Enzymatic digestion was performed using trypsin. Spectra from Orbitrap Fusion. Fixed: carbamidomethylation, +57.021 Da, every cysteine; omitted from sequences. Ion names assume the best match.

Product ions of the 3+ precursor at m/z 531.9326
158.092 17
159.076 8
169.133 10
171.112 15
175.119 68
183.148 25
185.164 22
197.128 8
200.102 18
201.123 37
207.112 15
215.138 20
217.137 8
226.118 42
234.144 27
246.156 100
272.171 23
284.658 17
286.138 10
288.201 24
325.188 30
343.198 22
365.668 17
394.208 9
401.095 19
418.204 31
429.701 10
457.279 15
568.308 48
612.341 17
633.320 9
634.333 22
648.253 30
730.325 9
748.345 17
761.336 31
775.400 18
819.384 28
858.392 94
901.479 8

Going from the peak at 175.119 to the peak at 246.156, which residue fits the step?
Measured gap 71.037 versus residue mass 71.037: a match to alanine (A).

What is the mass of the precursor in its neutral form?
A neutral mass of 1592.776 Da follows from (m/z − 1.00728) × 3.

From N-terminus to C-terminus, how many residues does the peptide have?
Peptide length = 15 residues.

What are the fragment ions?
175.119 [y1]; 246.156 [y2]; 418.204 [y4]; 648.253 [y6]; 761.336 [y7]; 858.392 [y8]; 429.701 [y8(2+)]; 215.138 [b2]; 343.198 [b3]; 568.308 [b5]; 158.092 [y1-NH3]; 197.128 [b2-H2O]; 325.188 [b3-H2O]; 226.118 [int. QP]; 394.208 [int. PQPA]

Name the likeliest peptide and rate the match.
LTQPQPAPLDDGDAR (prob. 99%)

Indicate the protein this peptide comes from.
Co-chaperone DjlA N-terminal domain-containing protein (SPO1309, Q5LTV3, Ruegeria pomeroyi), residues 9 to 23.

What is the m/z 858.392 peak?
The peak at m/z 858.392 is assigned to y8, which represents the last 8 residues (PLDDGDAR), charge 1+.

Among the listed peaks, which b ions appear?
b2, b3 and b5.

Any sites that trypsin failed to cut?
None.